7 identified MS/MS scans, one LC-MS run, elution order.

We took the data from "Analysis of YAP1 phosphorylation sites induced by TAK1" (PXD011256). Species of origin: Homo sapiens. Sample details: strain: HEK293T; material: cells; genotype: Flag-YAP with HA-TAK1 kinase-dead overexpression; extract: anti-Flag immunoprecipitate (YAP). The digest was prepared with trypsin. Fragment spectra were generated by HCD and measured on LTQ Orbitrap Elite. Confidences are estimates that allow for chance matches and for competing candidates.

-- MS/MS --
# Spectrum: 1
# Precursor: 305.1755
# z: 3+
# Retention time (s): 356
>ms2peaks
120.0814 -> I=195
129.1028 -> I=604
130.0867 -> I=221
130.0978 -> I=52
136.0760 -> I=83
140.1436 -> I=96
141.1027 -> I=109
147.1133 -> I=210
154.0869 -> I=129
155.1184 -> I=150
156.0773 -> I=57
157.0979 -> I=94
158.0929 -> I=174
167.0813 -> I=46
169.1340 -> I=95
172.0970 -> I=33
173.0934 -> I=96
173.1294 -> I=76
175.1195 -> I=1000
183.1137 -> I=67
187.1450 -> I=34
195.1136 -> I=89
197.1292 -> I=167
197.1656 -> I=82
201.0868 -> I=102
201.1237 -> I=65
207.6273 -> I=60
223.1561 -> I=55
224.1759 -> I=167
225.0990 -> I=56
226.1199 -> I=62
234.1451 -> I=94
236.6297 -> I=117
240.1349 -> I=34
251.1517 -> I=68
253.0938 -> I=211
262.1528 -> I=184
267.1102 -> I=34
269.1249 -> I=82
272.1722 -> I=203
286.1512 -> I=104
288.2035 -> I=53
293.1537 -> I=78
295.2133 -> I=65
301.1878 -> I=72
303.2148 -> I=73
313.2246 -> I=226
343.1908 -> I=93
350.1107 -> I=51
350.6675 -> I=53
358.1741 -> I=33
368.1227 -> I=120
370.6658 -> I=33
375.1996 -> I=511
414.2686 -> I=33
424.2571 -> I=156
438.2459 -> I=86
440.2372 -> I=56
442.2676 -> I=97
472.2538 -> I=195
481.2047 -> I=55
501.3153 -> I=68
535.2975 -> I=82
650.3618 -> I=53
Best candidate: KLAEPAER
Confidence: good, 95%
Alternative assignments: n/a
PTMs: none
Ions assigned: 175.1195 -> y1 | 375.1996 -> y3 | 313.2246 -> b3 | 472.2538 -> y4 | 158.0929 -> y1-NH3 | 224.1759 -> b2-H2O | 424.2571 -> b4-H2O | 236.6297 -> y4++ | 286.1512 -> y2-H2O | 442.2676 -> b4 | 295.2133 -> b3-H2O | 358.1741 -> y3-NH3

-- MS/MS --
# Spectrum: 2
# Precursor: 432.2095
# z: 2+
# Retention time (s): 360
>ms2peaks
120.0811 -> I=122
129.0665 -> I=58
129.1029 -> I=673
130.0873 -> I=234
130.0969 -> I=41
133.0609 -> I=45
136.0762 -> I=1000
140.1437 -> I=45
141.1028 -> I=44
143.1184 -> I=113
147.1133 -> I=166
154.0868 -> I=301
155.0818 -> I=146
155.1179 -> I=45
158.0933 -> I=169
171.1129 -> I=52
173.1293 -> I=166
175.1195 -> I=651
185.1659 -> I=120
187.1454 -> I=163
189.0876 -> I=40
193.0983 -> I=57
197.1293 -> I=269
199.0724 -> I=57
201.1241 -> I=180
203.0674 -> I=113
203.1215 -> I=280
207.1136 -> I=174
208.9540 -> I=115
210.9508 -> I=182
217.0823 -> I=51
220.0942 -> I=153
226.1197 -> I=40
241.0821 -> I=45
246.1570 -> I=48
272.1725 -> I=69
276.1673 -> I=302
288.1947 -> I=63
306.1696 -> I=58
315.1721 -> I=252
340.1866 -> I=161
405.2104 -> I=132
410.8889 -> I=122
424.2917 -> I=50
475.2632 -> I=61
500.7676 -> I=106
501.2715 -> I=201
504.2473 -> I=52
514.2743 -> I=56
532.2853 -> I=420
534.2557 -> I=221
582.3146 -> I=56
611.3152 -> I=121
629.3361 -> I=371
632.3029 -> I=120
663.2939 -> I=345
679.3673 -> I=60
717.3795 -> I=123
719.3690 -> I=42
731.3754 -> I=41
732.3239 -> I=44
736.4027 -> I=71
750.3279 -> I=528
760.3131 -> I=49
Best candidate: LSEEETR
Confidence: firm, 99%
Alternative assignments: n/a
PTMs: none
Ions assigned: 175.1195 -> y1 | 750.3279 -> y6 | 663.2939 -> y5 | 276.1673 -> y2 | 534.2557 -> y4 | 201.1241 -> b2 | 158.0933 -> y1-NH3 | 173.1293 -> a2 | 405.2104 -> y3 | 732.3239 -> y6-H2O

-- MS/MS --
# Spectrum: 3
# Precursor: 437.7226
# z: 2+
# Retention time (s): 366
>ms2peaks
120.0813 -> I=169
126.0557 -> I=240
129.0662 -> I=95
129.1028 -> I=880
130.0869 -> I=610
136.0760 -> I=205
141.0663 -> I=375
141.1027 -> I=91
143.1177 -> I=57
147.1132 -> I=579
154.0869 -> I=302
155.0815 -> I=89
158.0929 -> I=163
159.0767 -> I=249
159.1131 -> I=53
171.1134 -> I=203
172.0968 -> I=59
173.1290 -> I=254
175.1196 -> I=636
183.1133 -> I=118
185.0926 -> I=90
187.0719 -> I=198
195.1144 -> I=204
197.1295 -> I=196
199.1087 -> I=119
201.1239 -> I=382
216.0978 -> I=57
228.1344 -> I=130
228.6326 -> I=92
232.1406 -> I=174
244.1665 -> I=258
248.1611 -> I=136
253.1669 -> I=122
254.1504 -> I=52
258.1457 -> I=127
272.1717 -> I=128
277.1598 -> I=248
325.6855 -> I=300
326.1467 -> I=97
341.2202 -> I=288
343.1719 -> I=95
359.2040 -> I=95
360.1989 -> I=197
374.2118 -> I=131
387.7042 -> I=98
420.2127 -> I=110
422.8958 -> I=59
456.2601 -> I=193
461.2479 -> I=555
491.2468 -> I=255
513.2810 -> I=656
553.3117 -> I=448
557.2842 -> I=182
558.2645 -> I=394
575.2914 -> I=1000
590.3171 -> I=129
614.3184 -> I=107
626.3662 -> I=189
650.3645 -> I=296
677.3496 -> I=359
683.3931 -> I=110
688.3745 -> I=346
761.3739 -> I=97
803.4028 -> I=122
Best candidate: ADINTQGR
Confidence: firm, 99%
Alternative assignments: n/a
PTMs: none
Ions assigned: 575.2914 -> y5 | 175.1196 -> y1 | 461.2479 -> y4 | 558.2645 -> y5-NH3 | 688.3745 -> y6 | 159.0767 -> a2 | 187.0719 -> b2 | 360.1989 -> y3 | 557.2842 -> y5-H2O | 232.1406 -> y2 | 158.0929 -> y1-NH3 | 803.4028 -> y7 | 343.1719 -> y3-NH3
Likely co-fragmented peptide: GAPPPPPSR (2+), giving 129.0662 -> b2 | 359.2040 -> y3 | 456.2601 -> y4 | 553.3117 -> y5 | 650.3645 -> y6

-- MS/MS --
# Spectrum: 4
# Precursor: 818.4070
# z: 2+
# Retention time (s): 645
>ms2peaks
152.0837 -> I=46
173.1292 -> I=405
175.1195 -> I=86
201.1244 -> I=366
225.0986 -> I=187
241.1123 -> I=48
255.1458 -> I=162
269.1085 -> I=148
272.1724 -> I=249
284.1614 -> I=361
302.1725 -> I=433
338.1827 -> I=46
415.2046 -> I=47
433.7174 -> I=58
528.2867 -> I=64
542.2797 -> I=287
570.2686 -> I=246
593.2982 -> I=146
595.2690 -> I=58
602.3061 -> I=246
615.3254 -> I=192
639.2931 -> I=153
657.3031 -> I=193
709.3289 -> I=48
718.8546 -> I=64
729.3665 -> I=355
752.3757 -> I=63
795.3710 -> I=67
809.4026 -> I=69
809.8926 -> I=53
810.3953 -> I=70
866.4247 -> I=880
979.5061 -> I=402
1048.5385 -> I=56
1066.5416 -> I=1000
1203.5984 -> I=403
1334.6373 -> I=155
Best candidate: SLTMHSIHNSQQPR
Confidence: firm, 99%
Alternative assignments: n/a
PTMs: none
Ions assigned: 1066.5416 -> y9 | 866.4247 -> y7 | 302.1725 -> b3 | 173.1292 -> a2 | 1203.5984 -> y10 | 979.5061 -> y8 | 201.1244 -> b2 | 284.1614 -> b3-H2O | 729.3665 -> y6 | 542.2797 -> a5 | 272.1724 -> y2 | 602.3061 -> y10++ | 570.2686 -> b5 | 657.3031 -> b6 | 615.3254 -> y5 | 225.0986 -> int HS | 255.1458 -> y2-NH3 | 1334.6373 -> y11 | 639.2931 -> b6-H2O | 269.1085 -> int MH | 593.2982 -> y10-H2O++ | 175.1195 -> y1 | 810.3953 -> parent-NH3++ isotope | 809.4026 -> parent-H2O++ | 528.2867 -> y4 | 752.3757 -> b7-H2O | 433.7174 -> y7++ | 1048.5385 -> y9-H2O | 809.8926 -> parent-NH3++ | 241.1123 -> int MH-CO | 415.2046 -> b4-H2O | 338.1827 -> int HSI

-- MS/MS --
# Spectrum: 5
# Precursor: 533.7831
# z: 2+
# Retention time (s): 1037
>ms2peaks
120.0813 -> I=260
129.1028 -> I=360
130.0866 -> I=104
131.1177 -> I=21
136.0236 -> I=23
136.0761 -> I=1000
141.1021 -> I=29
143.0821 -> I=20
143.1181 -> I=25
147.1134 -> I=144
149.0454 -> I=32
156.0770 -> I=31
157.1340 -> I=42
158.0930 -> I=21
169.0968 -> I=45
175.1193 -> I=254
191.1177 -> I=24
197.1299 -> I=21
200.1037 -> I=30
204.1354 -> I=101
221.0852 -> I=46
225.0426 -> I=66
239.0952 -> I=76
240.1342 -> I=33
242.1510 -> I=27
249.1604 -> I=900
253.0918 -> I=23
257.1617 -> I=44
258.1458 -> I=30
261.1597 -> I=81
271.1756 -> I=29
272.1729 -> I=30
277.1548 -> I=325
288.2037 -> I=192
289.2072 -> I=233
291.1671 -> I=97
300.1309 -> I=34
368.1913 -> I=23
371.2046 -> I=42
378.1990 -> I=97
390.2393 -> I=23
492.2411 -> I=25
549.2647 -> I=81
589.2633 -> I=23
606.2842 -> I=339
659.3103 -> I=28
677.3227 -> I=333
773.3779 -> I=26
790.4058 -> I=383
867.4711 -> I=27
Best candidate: YILAGGNSSGK
Confidence: firm, 99%
Alternative assignments: n/a
PTMs: none
Ions assigned: 136.0761 -> Y immonium | 249.1604 -> a2 | 790.4058 -> y9 | 129.1028 -> y1-H2O | 606.2842 -> y7 | 677.3227 -> y8 | 277.1548 -> b2 | 147.1134 -> y1 | 130.0866 -> y1-NH3 | 204.1354 -> y2 | 378.1990 -> y4 | 291.1671 -> y3 | 549.2647 -> y6 | 300.1309 -> int AGGN | 659.3103 -> y8-H2O | 242.1510 -> int LAG | 773.3779 -> y9-NH3 | 492.2411 -> y5 | 589.2633 -> y7-NH3 | 390.2393 -> b3

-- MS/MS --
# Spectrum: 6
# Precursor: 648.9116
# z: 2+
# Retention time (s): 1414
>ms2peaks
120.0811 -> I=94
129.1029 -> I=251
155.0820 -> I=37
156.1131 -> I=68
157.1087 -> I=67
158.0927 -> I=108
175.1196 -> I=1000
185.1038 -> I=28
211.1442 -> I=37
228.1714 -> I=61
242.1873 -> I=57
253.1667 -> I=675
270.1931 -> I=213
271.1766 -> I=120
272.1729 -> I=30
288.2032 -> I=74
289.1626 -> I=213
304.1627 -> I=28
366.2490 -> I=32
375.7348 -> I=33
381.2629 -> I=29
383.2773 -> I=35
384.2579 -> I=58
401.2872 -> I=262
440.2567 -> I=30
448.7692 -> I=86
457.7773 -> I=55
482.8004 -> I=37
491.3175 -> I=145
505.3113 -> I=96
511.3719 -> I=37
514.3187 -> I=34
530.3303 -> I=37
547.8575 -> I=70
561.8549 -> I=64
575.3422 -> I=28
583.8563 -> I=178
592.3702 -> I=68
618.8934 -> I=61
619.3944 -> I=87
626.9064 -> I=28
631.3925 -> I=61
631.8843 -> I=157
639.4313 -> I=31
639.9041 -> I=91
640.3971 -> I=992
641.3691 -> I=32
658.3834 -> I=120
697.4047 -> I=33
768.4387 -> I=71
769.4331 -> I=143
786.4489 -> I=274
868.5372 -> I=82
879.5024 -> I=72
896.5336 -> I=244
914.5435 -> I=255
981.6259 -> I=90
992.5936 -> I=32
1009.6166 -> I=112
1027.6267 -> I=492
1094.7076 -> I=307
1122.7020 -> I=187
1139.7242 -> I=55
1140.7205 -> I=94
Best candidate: LRLKQQELLR
Confidence: firm, 99%
Alternative assignments: n/a
PTMs: none
Ions assigned: 175.1196 -> y1 | 640.3971 -> parent-NH3++ | 253.1667 -> b2-NH3 | 1027.6267 -> y8 | 1094.7076 -> a9 | 786.4489 -> y6 | 401.2872 -> y3 | 914.5435 -> y7 | 896.5336 -> b7 | 270.1931 -> b2 | 1122.7020 -> b9 | 583.8563 -> y9-NH3++ | 271.1766 -> y2-NH3 | 658.3834 -> y5 | 1009.6166 -> b8 | 158.0927 -> y1-NH3 | 505.3113 -> b8++ | 639.9041 -> parent-H2O++ | 981.6259 -> a8 | 448.7692 -> b7++ | 868.5372 -> a7 | 288.2032 -> y2 | 879.5024 -> b7-NH3 | 768.4387 -> y6-H2O | 592.3702 -> y9++ | 157.1087 -> y1-H2O | 561.8549 -> b9++ | 384.2579 -> y3-NH3 | 242.1873 -> int LK | 457.7773 -> y7++ | 530.3303 -> y4 | 511.3719 -> b4 | 383.2773 -> b3 | 514.3187 -> y8++ | 375.7348 -> b6-NH3++ | 366.2490 -> b3-NH3 | 641.3691 -> y5-NH3 | 992.5936 -> b8-NH3 | 639.4313 -> b5 | 440.2567 -> b7-NH3++

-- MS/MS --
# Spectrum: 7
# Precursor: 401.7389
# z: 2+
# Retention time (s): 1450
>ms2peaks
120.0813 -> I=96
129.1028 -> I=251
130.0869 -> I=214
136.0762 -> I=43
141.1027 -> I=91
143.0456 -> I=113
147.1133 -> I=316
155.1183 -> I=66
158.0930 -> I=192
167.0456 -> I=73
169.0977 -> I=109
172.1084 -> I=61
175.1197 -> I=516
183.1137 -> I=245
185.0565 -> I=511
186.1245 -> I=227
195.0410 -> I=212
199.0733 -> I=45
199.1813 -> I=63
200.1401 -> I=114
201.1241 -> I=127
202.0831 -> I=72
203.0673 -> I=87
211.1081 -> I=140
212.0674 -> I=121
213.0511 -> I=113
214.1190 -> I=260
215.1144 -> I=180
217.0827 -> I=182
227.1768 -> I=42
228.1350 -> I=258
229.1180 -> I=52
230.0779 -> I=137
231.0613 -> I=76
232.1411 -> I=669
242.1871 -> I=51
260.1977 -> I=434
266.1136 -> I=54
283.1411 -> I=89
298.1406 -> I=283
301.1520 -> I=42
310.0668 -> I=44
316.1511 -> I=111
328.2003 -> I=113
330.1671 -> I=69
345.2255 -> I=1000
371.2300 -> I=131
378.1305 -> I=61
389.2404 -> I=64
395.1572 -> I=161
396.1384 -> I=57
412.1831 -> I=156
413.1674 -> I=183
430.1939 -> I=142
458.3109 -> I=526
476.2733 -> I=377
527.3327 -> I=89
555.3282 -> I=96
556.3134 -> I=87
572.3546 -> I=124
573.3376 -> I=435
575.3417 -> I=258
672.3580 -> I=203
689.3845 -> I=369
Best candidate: INVSEIK
Confidence: firm, 99%
Alternative assignments: n/a
PTMs: none
Ions assigned: 260.1977 -> y2 | 476.2733 -> y4 | 689.3845 -> y6 | 147.1133 -> y1 | 298.1406 -> int VSE-H2O | 228.1350 -> b2 | 575.3417 -> y5 | 129.1028 -> y1-H2O | 130.0869 -> y1-NH3 | 672.3580 -> y6-NH3 | 430.1939 -> int NVSE | 211.1081 -> b2-NH3 | 371.2300 -> y3-H2O | 200.1401 -> a2 | 316.1511 -> int VSE | 283.1411 -> int NVS-H2O | 330.1671 -> int SEI | 389.2404 -> y3 | 242.1871 -> y2-H2O | 301.1520 -> int NVS